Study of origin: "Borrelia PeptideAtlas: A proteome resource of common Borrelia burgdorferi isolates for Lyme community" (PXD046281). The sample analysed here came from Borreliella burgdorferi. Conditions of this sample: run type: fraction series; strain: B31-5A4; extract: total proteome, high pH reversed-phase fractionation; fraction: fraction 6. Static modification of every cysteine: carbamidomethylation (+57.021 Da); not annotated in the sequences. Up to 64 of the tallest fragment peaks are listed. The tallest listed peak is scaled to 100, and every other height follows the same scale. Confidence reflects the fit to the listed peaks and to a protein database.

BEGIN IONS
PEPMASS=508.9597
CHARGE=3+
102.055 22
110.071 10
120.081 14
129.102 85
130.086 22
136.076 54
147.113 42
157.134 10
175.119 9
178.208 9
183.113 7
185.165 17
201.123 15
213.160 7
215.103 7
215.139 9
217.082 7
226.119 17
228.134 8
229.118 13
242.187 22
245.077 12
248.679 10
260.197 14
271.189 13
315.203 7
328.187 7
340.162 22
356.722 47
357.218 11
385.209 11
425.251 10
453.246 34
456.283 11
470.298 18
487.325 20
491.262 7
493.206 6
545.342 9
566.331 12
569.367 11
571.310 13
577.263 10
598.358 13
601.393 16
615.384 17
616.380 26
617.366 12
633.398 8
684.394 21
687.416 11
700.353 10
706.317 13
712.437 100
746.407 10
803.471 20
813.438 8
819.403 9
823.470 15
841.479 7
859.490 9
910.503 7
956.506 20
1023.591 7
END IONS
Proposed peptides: no reliable match
Neutral mass: 1523.857 Da